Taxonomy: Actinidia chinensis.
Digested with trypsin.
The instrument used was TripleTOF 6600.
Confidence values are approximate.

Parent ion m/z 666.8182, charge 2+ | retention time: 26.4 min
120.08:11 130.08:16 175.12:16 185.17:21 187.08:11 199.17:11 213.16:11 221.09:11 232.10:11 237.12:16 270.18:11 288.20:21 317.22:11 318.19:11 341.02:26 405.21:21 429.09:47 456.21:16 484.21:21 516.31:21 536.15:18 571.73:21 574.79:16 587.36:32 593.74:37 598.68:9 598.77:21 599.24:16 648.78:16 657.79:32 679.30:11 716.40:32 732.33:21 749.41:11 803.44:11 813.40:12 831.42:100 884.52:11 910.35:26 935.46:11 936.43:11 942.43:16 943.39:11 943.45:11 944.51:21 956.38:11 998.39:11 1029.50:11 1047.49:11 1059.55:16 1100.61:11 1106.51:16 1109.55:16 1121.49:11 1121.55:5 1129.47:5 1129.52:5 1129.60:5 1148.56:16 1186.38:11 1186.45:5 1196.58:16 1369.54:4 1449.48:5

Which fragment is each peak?
288.20: y2 +LR
516.31: y4 +EV
587.36: y5 +A
716.40: y6 +E
831.42: y7 +D
944.51: y8 +I
1059.55: y9 +D
813.40: y7-H2O
1129.52: y10-NH3
484.21: b5-H2O
599.24: b6-H2O

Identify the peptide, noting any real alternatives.
EGSDIDEAEVLR
Estimated confidence: high
Next best: none found

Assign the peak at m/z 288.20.
m/z 288.20 is identified as y2, representing the last 2 residues (LR), charge 1+.

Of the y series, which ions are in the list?
y2, y4, y5, y6, y7, y8 and y9.

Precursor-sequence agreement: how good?
The calculated value is m/z 666.8175, and the resulting error is +1.0 ppm.